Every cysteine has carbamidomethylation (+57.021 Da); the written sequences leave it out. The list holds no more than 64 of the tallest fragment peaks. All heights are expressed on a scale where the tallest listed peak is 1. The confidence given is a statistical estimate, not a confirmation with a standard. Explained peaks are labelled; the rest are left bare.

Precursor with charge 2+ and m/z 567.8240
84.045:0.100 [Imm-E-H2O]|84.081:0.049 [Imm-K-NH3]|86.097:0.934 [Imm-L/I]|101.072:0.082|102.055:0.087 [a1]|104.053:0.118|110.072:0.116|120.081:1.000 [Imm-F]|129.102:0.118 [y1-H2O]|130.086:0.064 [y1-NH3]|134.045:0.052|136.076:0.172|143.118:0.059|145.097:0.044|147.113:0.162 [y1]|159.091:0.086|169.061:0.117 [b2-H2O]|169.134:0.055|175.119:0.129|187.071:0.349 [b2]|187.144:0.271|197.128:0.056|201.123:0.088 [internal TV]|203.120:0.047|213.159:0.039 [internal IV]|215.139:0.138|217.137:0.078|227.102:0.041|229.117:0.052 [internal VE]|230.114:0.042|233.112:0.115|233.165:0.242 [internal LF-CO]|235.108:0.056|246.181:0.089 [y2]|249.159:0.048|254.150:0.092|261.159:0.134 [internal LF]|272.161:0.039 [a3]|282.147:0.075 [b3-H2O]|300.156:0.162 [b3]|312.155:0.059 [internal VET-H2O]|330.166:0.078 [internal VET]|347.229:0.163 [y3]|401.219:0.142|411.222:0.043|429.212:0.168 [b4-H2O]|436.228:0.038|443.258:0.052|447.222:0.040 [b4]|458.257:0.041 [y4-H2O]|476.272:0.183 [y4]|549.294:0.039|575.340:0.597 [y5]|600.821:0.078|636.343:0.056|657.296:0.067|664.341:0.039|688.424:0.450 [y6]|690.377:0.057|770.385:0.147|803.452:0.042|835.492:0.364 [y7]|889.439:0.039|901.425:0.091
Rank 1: EGLFIVETVK (very strong, 99%)
Mods: none
Molecular formula: C53H87N11O16
Calculated mass: 1133.6332 Da
Mass error: +0.2 ppm
Share of listed intensity explained: 68%
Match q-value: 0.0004
Protein match: Staphylococcal nuclease domain-containing protein 1 (PSYICH_LOCUS7864, A0A9P0CYG5)
Precursor neutral mass: 1133.633 Da
Residues whose order the peaks leave open: E1-G2

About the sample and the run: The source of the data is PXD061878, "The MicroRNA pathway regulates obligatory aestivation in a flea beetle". Species sampled: Psylliodes chrysocephalus. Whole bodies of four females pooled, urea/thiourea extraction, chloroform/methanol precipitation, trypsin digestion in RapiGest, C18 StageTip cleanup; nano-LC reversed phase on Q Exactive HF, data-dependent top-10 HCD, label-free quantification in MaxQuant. Enzyme used for proteolysis: trypsin. How were the ions fragmented? By HCD.